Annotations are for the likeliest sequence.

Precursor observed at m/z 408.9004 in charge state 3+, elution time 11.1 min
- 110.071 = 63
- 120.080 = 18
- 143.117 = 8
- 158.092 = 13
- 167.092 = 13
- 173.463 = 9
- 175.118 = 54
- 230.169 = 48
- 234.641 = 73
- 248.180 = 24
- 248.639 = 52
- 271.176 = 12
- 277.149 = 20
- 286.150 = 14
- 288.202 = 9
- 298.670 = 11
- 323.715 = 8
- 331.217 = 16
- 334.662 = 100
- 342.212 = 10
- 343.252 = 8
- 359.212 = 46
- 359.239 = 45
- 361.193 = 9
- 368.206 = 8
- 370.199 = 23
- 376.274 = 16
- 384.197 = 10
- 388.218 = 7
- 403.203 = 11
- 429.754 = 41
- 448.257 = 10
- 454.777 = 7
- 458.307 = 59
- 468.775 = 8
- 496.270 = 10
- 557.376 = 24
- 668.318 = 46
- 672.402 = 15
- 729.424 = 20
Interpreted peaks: 175.118 [y1 +R] | 288.202 [y2 +L] | 359.239 [y3 +A] | 458.307 [y4 +V] | 557.376 [y5 +V] | 672.402 [y6 +D] | 729.424 [y7 +G] | 359.212 [b1 +(tmt)-E] | 496.270 [b2 +H] | 248.639 [b2²⁺] | 277.149 [b3²⁺ +G] | 668.318 [b4 +D] | 334.662 [b4²⁺] | 384.197 [b5²⁺ +V] | 158.092 [y1-NH3] | 271.176 [y2-NH3] | 342.212 [y3-NH3] | 331.217 [a1] | 110.071 [H immonium] | 230.169 [tag ion]
Shortlist: {"(tmt)-EHGDVVALR": 0.99}
PTMs: a TMT 6/10/11-plex tag on the N-terminus | Formula: C50[13C]4H90N15[15N]O16 | Calculated mass: 1223.6825 Da | Error: -2.6 ppm | Backbone bonds with an ion: 8 of 8 | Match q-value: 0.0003

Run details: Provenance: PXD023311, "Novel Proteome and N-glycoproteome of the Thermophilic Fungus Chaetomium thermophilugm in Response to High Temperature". The sample originates from Thermochaetoides thermophila. Conditions of this sample: strain: CGMCC 3.17990; material: mycelium; medium: CCM medium; time: 3 days growth; temperature: 30, 50 and 55 °C mixed in one TMT set; fraction: 8. Digestion enzyme: trypsin. Instrument: Q Exactive Plus, HCD.